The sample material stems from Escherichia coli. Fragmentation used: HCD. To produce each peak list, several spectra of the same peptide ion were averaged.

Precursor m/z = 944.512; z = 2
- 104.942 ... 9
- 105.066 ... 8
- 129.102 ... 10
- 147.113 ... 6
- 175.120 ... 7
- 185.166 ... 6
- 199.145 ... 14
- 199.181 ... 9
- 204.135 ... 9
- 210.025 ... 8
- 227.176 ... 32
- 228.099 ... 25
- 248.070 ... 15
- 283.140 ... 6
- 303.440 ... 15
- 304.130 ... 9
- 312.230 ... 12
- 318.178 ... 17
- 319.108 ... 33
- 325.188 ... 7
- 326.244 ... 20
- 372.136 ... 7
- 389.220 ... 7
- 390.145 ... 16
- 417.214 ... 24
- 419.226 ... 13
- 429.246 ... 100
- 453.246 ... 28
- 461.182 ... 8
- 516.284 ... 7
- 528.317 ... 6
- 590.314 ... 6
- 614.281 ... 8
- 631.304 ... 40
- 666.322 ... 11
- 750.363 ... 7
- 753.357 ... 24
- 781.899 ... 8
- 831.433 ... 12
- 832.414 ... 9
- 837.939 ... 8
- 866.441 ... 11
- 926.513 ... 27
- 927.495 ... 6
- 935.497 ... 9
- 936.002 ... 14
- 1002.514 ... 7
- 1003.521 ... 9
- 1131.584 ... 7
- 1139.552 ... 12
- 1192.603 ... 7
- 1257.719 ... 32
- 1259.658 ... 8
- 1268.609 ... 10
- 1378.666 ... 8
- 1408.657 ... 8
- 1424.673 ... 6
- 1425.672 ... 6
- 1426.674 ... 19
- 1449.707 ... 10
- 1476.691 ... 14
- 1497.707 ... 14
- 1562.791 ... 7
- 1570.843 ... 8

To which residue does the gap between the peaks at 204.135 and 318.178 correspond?
The difference is 114.043, which corresponds to asparagine (N), residue mass 114.043.

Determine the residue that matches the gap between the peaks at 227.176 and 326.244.
That is a gap of 99.068, so it matches valine (V) (residue mass 99.068).

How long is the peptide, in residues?
Number of residues: 17.

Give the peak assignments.
147.113 y1 +K | 204.135 y2 +G | 318.178 y3 +N | 631.304 y6 +PTD | 1192.603 y10 | 1378.666 y12 +AD | 1449.707 y13 +A | 1562.791 y14 +I | 781.899 y14²⁺ | 831.433 y15²⁺ +V | 227.176 b2 +IL | 326.244 b3 +V | 1257.719 b11 | 1570.843 b14 +PTD | 129.102 y1-H2O | 614.281 y6-NH3 | 199.181 a2 | 935.497 precursor-H2O²⁺ | 936.002 precursor-NH3²⁺

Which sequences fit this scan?
ILVIAADERYLPTDNGK - 99%

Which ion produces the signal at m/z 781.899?
m/z: 781.899 | Ion: y14²⁺ | Description: the last 14 residues (IAADERYLPTDNGK), charge 2+